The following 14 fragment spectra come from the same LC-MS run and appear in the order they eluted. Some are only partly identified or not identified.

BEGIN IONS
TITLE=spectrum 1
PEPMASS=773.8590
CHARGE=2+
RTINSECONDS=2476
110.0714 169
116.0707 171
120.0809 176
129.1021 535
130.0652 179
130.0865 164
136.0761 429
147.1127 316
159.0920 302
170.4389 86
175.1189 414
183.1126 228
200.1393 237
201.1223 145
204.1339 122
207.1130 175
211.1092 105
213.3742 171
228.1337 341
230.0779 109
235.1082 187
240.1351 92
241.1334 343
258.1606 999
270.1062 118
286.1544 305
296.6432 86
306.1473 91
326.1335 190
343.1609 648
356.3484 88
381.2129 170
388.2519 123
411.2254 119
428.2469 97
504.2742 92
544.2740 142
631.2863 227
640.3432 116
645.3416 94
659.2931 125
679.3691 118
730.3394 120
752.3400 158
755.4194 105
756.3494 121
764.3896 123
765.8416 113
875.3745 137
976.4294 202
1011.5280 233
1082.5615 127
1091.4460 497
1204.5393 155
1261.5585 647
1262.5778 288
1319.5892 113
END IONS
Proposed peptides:
  LNN[+0.9840]IDTSEDYAYK (prob. 80%)
  LNNIDTSEDYAYK via the M+1 peak (prob. 5%)
Either deamidation, or the instrument picked a heavier isotope.
Explained peaks under the best match: y1-H2O 129.1021, y1-NH3 130.0865, immonium Y 136.0761, y1 147.1127, a2 200.1393, b2-NH3 211.1092, b2 228.1337, b3-NH3 326.1335, b3 343.1609, y3 381.2129, y4 544.2740, y5 659.2931, y7 875.3745, y8 976.4294, y9 1091.4460, y10 1204.5393, y11 1319.5892

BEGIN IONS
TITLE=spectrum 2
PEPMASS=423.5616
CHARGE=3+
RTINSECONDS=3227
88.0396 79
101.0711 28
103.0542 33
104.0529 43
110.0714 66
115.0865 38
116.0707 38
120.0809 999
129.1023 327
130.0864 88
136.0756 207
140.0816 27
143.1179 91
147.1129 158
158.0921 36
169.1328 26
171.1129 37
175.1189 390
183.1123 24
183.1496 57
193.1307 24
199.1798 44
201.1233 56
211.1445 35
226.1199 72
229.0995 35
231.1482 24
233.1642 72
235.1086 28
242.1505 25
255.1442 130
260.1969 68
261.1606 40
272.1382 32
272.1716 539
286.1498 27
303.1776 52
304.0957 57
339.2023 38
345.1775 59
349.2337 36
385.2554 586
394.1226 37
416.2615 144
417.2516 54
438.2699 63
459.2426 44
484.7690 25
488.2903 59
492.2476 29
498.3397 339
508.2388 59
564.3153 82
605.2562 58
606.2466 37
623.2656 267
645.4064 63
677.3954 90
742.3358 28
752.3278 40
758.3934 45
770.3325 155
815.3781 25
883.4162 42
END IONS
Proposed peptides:
  KTDYDFLLPR via the M+1 peak (prob. 99%)
Modified residues: none | Calculated mass: 1266.6608 Da | Intensity explained: 65% | Residues the ladder does not order: K1-D3
Explained peaks: immonium D 88.0396, immonium F 120.0809, immonium Y 136.0756, y1-NH3 158.0921, y1 175.1189, int. LP-CO 183.1496, y3(2+) 193.1307, int. LP 211.1445, int. FL-CO 233.1642, y2-NH3 255.1442, int. FL 261.1606, y2 272.1716, b3 345.1775, y3 385.2554, int. DYD 394.1226, y4 498.3397, b4 508.2388, b5-H2O 605.2562, b5 623.2656, y5 645.4064, a6 742.3358, b6-H2O 752.3278, b6 770.3325, b7 883.4162

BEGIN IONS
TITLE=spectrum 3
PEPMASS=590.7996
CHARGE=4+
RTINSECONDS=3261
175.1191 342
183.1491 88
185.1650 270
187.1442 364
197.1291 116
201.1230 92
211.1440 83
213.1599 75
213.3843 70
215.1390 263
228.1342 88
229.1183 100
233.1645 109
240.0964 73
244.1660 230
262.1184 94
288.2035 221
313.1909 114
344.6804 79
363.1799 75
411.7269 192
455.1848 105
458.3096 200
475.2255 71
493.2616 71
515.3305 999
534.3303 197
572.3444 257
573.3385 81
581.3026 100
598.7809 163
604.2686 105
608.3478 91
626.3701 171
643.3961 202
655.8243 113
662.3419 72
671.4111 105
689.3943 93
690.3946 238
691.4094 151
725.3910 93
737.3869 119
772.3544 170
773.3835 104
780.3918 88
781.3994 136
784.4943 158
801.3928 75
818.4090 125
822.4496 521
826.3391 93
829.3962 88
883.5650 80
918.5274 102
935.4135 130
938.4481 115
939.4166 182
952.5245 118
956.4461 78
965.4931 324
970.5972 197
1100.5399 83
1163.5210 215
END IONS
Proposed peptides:
  MWHQQDLKEIYNEQGGLLR via the M+2 peak (prob. 98%)
Modified residues: none | Calculated mass: 2357.1586 Da | Intensity explained: 26% | Residues the ladder does not order: M1-H3, Q4-D6, K8-E9, I10-E13, G16-L17
Explained peaks: y1 175.1191, int. GGL 228.1342, y2 288.2035, b3 455.1848, y4 458.3096, y5 515.3305, b9(2+) 598.7809, y6 643.3961, b6 826.3391, b7 939.4166

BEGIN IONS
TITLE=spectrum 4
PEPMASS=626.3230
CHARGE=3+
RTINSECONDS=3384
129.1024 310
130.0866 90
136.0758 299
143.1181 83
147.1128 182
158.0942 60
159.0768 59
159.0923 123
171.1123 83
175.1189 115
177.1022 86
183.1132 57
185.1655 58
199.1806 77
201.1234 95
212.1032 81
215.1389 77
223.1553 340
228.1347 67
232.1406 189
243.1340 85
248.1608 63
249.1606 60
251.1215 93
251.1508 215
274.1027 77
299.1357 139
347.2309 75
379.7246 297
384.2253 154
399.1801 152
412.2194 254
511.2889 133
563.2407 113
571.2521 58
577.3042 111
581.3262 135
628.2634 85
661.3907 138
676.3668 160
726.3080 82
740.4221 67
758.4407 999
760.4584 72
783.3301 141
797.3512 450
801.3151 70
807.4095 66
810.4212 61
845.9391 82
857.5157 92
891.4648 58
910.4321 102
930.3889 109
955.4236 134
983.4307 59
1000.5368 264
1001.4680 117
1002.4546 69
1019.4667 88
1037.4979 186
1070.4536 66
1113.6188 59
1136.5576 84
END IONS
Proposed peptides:
  TGTYTGYGFAVPSNIVTK via the M+1 peak (prob. 90%)
Modified residues: none | Calculated mass: 1874.9414 Da | Intensity explained: 42% | Residues the ladder does not order: T1-G2, T3-A10, S13-I15
Explained peaks: y1-H2O 129.1024, y1-NH3 130.0866, immonium Y 136.0758, y1 147.1128, b2 159.0768, y2 248.1608, int. PSN 299.1357, y3 347.2309, y7(2+) 379.7246, int. PSNI 412.2194, int. PSNIV 511.2889, b6-H2O 563.2407, y6 661.3907, b7-H2O 726.3080, y7-H2O 740.4221, y7 758.4407, b8-H2O 783.3301, y8 857.5157, b9-H2O 930.3889

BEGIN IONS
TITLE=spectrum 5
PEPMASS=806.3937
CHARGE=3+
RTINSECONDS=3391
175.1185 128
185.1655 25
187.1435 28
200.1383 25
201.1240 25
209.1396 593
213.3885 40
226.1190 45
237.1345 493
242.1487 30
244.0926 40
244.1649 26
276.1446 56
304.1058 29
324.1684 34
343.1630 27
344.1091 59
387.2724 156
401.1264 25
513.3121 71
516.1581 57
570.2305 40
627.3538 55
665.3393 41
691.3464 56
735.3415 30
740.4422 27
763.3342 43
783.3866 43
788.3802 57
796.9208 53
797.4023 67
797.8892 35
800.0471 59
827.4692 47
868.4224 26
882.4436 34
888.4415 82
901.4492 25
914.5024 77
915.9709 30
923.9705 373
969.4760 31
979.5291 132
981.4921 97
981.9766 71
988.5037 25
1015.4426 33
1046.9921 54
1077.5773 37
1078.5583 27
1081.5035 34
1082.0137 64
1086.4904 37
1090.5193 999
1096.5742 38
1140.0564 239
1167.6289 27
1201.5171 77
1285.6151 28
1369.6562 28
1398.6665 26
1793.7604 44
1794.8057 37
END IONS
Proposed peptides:
  HVSMDAPLREGEDSNLYDVLR via the M+1 peak (prob. 99%)
Modified residues: none | Calculated mass: 2415.1489 Da | Intensity explained: 66% | Residues the ladder does not order: P7-L8, R9-D13, S14-D18, V19-L20
Explained peaks: y1 175.1185, a2 209.1396, b2 237.1345, b3 324.1684, y3 387.2724, b5 570.2305, y13(2+) 783.3866, parent-H2O(3+) 800.0471, y15(2+) 888.4415, y16(2+) 923.9705, y8 979.5291, y17(2+) 981.4921, b18(2+) 1015.4426, y18(2+) 1046.9921, y19-H2O(2+) 1081.5035, y19-NH3(2+) 1082.0137, y19(2+) 1090.5193, y20(2+) 1140.0564

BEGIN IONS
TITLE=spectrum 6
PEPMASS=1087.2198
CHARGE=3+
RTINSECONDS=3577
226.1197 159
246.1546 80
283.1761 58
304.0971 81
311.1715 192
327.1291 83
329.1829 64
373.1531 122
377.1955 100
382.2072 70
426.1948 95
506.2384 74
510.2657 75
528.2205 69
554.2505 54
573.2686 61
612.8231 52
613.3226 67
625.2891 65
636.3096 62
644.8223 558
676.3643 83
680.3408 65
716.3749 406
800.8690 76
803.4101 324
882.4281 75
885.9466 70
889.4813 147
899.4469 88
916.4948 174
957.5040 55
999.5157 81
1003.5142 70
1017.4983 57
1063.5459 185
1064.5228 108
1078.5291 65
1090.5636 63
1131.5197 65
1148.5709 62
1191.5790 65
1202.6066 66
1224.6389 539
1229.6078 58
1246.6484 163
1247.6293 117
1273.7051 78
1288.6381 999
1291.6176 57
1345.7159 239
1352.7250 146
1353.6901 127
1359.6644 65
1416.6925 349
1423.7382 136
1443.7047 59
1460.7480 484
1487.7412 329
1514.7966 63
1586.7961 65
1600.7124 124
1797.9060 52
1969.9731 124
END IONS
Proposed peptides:
  KTTMTLNVNSGVVDPNVAGAPQM[+15.9949]LSPLEMAR via the M+2 peak (prob. 99%)
Modified residues: oxidation on M23 | Calculated mass: 3256.6254 Da | Intensity explained: 81% | Residues the ladder does not order: K1-L6, N7-V8, G11-V12, P15-N16, P26-L27, A30-R31
Explained peaks: int. PQ 226.1197, y2 246.1546, int. PNV 311.1715, int. DPN 327.1291, int. TLN 329.1829, int. PQM[+15.9949] 373.1531, y3 377.1955, int. PNVA 382.2072, int. VDPN 426.1948, y4 506.2384, int. PNVAGA 510.2657, int. PQM[+15.9949]LS 573.2686, y11-CH4SO(2+) 612.8231, y11-CH4SO(2+) isotope 613.3226, y11-NH3(2+) 636.3096, y11(2+) 644.8223, b6 676.3643, y12(2+) 680.3408, y6 716.3749, y7 803.4101, b17(2+) 885.9466, b8 889.4813, y17(2+) 899.4469, y8 916.4948, b9 1003.5142, y9 1063.5459, b10 1090.5636, y10 1191.5790, y11-CH4SO 1224.6389, b12-NH3 1229.6078, b12 1246.6484, y11 1288.6381, y25(2+) 1291.6176, b13 1345.7159, y12 1359.6644, y13 1416.6925, y14-CH4SO 1423.7382, b14-NH3 1443.7047, b14 1460.7480, y14 1487.7412, y15 1586.7961, y17 1797.9060, b20 1969.9731

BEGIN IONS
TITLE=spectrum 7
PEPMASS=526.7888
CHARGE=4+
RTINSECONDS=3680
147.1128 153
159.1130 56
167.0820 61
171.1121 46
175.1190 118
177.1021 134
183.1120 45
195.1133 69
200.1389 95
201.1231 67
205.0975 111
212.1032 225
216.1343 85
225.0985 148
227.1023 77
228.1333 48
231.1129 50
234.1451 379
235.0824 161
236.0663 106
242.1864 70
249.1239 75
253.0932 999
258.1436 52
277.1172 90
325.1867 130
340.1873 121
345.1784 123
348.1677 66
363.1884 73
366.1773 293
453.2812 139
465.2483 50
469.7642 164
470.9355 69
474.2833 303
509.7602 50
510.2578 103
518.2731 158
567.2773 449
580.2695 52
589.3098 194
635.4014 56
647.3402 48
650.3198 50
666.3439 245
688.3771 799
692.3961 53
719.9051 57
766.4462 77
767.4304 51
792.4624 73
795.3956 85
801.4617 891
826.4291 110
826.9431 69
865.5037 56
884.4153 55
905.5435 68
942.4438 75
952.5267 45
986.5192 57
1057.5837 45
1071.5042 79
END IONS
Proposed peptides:
  PNLKPELLKEFEVGFESK (prob. 99%)
Modified residues: none | Calculated mass: 2103.1252 Da | Intensity explained: 30% | Residues the ladder does not order: P1-N2, P5-E6
Explained peaks: y1 147.1128, b2 212.1032, y2-H2O 216.1343, y2 234.1451, b3 325.1867, b6(2+) 340.1873, y3-H2O 345.1784, y3 363.1884, b4 453.2812, y4 510.2578, y5 567.2773, y6 666.3439, b12(2+) 719.9051, b7 792.4624, y7 795.3956, y14(2+) 826.4291, b8 905.5435, y8 942.4438, y9 1071.5042

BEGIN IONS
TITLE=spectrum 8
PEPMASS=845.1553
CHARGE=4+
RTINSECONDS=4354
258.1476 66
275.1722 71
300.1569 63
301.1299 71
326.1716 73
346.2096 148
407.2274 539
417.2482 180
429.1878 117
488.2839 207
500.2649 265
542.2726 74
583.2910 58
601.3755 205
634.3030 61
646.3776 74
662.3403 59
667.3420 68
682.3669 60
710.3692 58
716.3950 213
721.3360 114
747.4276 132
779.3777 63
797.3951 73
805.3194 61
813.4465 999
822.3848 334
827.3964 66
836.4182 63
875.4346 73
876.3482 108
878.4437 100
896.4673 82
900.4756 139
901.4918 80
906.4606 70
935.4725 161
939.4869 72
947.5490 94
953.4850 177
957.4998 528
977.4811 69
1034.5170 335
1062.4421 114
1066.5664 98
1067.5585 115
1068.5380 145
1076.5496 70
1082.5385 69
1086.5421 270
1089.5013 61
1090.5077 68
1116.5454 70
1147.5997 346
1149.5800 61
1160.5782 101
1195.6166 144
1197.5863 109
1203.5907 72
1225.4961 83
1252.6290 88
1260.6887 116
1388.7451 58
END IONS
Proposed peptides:
  VESGDTTDAWYPQLHSFSVGLEGSPDLAAAQK via the M+1 peak (prob. 90%)
Modified residues: none | Calculated mass: 3375.5895 Da | Intensity explained: 51% | Residues the ladder does not order: V1-D8, P12-G20, Q31-K32
Explained peaks: y2-NH3 258.1476, y2 275.1722, int. GLE 300.1569, int. PDL 326.1716, y3 346.2096, y8(2+) 407.2274, y4 417.2482, y5 488.2839, y6 601.3755, y7 716.3950, b8 805.3194, y8 813.4465, b9 876.3482, y9 900.4756, y10-H2O 939.4869, y10 957.4998, b10 1062.4421, y21-H2O(2+) 1067.5585, y11-H2O 1068.5380, y21(2+) 1076.5496, y11 1086.5421, b20(2+) 1089.5013, y22-NH3(2+) 1149.5800, b11 1225.4961

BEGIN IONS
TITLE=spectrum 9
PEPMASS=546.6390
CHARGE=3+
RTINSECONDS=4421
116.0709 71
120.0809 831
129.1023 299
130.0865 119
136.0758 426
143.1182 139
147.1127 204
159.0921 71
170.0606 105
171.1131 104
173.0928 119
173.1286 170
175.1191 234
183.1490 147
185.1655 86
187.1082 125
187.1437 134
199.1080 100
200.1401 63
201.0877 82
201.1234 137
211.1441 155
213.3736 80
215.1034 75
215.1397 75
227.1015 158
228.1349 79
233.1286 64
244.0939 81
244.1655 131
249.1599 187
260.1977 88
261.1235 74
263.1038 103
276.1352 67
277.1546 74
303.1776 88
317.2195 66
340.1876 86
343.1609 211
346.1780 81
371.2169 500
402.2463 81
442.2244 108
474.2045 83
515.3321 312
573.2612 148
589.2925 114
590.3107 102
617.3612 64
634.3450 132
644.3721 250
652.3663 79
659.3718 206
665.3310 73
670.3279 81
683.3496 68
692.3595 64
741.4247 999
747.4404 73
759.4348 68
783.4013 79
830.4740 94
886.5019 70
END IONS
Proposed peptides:
  VDQVMPLLPELVQR via the M+1 peak (prob. 99%)
Modified residues: none | Calculated mass: 1635.9018 Da | Intensity explained: 33% | Residues the ladder does not order: V1-D2, V4-P6
Explained peaks: y1 175.1191, a2 187.1082, b2 215.1034, y2 303.1776, int. LPE 340.1876, b3 343.1609, y6(2+) 371.2169, y3 402.2463, int. DQVM 474.2045, y4 515.3321, y5 644.3721, b6 670.3279, y6 741.4247, b7 783.4013

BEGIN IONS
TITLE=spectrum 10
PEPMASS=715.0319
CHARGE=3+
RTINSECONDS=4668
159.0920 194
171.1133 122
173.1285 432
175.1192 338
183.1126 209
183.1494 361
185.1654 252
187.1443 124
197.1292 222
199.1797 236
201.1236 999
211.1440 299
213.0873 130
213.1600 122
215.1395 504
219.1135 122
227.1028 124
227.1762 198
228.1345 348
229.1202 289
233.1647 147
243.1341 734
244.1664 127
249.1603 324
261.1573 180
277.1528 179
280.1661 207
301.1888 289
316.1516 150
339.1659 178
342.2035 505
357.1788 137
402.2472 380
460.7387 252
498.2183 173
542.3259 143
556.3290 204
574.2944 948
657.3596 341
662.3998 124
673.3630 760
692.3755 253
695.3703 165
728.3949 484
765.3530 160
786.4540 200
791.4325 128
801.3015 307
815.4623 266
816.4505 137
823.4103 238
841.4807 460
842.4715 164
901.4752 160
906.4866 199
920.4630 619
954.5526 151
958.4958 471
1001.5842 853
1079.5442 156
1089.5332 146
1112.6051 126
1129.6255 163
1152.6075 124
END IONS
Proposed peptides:
  ELNAELDTN[+0.9840]TSILADLQGPK (prob. 75%)
  ELNAELDTNTSILADLQGPK via the M+1 peak (prob. 15%)
Either deamidation, or the instrument picked a heavier isotope.
Explained peaks under the best match: a2 215.1395, b2 243.1341, y2 244.1664, y3 301.1888, b3-H2O 339.1659, b3 357.1788, y5 542.3259, y6 657.3596, y7 728.3949, y8 841.4807, y9 954.5526

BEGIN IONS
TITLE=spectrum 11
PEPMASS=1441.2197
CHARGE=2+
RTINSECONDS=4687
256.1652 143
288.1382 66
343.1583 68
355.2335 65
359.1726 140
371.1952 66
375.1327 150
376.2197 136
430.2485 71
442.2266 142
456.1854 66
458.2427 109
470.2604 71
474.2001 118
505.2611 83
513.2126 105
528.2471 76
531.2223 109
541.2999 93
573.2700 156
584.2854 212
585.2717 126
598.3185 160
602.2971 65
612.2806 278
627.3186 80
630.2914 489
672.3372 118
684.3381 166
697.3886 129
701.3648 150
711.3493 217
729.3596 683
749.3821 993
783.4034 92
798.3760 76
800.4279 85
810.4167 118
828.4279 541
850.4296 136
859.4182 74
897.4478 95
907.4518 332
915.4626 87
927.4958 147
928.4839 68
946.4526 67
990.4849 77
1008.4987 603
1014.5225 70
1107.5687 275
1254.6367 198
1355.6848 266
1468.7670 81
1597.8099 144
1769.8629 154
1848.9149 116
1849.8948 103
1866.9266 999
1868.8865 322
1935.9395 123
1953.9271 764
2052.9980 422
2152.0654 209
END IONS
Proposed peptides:
  VGVMAGDVVVSPGDEITFVTGTPFEGTAK via the M+1 peak (prob. 99%)
Modified residues: none | Calculated mass: 2879.4263 Da | Intensity explained: 77% | Residues the ladder does not order: V1-V3, M4-A5, G6-D7, G13-D14, P23-F24, G26-K29
Explained peaks: b3 256.1652, int. GVM 288.1382, int. AGDV 343.1583, int. GVMA 359.1726, int. GDVV 371.1952, int. MAGD 375.1327, y4 376.2197, a5 430.2485, b5 458.2427, y5 505.2611, a7 602.2971, b7-H2O 612.2806, b7 630.2914, a8 701.3648, b8-H2O 711.3493, b8 729.3596, y7 749.3821, a9 800.4279, b9-H2O 810.4167, b9 828.4279, y8 850.4296, y9 907.4518, b10 927.4958, y10-H2O 990.4849, y10 1008.4987, b11 1014.5225, y11 1107.5687, y12 1254.6367, y13 1355.6848, y14 1468.7670, y15 1597.8099, y17 1769.8629, y18-H2O 1848.9149, y18-NH3 1849.8948, y18 1866.9266, y19-H2O 1935.9395, y19 1953.9271, y20 2052.9980, y21 2152.0654

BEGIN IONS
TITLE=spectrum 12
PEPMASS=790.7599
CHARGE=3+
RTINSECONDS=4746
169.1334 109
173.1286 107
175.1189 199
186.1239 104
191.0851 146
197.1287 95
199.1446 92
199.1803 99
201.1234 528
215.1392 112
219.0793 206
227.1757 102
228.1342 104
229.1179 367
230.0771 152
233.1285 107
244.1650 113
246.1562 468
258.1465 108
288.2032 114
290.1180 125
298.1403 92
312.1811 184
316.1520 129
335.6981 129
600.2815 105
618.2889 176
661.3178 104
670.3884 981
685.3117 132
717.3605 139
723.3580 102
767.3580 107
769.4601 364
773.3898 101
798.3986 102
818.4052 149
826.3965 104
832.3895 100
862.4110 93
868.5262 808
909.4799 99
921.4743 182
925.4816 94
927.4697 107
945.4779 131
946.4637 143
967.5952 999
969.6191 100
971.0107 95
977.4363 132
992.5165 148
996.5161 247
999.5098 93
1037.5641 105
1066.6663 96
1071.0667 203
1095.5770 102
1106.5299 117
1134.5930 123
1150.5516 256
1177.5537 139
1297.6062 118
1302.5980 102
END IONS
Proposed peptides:
  VESLVTDLSYKTEDVISTLEK via the M+1 peak (prob. 75%)
Explained peaks: a2 201.1234, b2 229.1179, y2-H2O 258.1465, b3-H2O 298.1403, b3 316.1520, y16(2+) 921.4743, y17(2+) 971.0107, y19(2+) 1071.0667, y10 1134.5930

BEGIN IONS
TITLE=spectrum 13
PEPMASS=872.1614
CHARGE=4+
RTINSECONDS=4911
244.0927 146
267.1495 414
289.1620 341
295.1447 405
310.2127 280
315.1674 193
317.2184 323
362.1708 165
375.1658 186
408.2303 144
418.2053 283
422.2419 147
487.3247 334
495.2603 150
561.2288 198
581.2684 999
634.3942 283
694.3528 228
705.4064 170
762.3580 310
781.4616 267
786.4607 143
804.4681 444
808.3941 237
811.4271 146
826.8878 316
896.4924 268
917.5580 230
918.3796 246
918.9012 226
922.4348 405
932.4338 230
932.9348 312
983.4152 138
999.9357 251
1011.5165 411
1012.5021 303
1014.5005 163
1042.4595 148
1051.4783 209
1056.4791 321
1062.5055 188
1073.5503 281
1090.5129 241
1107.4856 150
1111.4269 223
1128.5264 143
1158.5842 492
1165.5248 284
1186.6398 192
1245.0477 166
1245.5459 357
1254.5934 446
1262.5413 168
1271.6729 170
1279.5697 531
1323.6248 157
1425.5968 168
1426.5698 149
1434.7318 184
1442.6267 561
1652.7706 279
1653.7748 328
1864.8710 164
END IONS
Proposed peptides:
  DVFSVQYHPEASPGPHDADYLFDDFFGLIGK via the M+2 peak (prob. 85%)
Modified residues: none | Calculated mass: 3482.6095 Da | Intensity explained: 25% | Residues the ladder does not order: D1-V2, S4-H8, P9-S12, P13-D19, G27-L28, I29-K31
Explained peaks: int. SVQ 315.1674, y3 317.2184, b3 362.1708, y5 487.3247, y6 634.3942, y7 781.4616, y8 896.4924, y9 1011.5165, b28(3+) 1056.4791, y19(2+) 1062.5055, y29(3+) 1090.5129, y10 1158.5842, y23(2+) 1254.5934, y11 1271.6729, y12 1434.7318

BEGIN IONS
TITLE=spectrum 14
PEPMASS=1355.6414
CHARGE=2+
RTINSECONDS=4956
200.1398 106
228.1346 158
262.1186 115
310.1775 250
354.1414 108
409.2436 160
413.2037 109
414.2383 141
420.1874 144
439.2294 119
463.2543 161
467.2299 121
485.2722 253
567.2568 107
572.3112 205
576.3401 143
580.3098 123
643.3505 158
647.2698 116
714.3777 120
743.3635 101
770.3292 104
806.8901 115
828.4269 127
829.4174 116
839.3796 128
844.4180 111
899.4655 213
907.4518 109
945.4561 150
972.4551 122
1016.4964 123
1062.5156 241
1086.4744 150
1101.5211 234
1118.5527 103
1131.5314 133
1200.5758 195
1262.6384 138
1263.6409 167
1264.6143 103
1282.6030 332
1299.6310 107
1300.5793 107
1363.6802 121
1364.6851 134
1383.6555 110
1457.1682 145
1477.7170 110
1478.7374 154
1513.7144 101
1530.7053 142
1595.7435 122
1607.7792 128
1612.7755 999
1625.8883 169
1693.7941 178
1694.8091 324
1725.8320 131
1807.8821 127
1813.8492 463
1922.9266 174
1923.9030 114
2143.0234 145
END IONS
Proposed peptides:
  FSANFGYDLSENTSLYANAAYVYK via the M+2 peak (prob. 65%)
  FSANFGYDLSEN[+0.9840]TSLYANAAYVYK via the M+1 peak (prob. 35%)
Either deamidation, or the instrument picked a heavier isotope.
Explained peaks under the best match: y2 310.1775, y3 409.2436, b4 420.1874, b5 567.2568, y4 572.3112, y5 643.3505, y6 714.3777, b7-NH3 770.3292, y7 828.4269, y8 899.4655, y9 1062.5156, y11 1262.6384, y11 isotope 1263.6409, y12 1363.6802, y12 isotope 1364.6851, y13 1477.7170, y15 1693.7941, y15 isotope 1694.8091

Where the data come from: The sample comes from Maribacter sp. MAR_2009_72. The proteins were cleaved with trypsin. Measured on Q Exactive HF (HCD).